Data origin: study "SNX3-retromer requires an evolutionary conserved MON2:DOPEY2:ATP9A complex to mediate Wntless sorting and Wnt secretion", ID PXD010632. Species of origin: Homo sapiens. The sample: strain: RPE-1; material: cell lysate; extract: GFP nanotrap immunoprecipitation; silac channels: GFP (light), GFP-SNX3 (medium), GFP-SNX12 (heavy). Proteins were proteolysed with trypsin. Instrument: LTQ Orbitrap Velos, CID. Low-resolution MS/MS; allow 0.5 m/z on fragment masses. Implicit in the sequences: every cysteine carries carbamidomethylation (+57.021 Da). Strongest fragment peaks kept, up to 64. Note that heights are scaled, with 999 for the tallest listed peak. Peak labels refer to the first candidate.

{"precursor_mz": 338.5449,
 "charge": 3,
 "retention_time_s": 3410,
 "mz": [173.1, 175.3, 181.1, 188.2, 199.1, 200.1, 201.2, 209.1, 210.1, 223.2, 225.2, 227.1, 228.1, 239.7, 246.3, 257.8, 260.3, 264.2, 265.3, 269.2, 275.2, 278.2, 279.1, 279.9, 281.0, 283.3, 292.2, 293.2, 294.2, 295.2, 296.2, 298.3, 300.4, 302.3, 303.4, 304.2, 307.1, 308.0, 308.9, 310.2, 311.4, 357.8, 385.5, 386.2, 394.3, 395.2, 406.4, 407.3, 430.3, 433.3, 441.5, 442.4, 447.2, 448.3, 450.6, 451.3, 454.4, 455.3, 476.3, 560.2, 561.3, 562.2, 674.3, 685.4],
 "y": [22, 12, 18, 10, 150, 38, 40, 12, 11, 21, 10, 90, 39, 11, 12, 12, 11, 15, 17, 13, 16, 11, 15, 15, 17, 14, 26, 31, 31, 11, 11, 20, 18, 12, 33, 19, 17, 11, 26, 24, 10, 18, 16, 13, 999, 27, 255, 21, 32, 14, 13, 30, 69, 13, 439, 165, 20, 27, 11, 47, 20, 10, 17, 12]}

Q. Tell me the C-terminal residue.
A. Arginine, R.

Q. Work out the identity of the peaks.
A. 447.2 is y3 +EHR[+6.0201] | 560.2 is y4 +I | 394.3 is y6++ +LN | 450.6 is y7++ +L | 227.1 is b2 +IL | 454.4 is b4 +LN | 199.1 is a2 | 448.3 is y3 isotope | 561.3 is y4 isotope

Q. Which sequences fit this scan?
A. ILLNIEHR[+6.0201]
Certainty: fairly high
Other possibilities: n/a

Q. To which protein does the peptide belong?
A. Serine/threonine-protein kinase mTOR (MTOR, P42345), residues 2259 to 2266.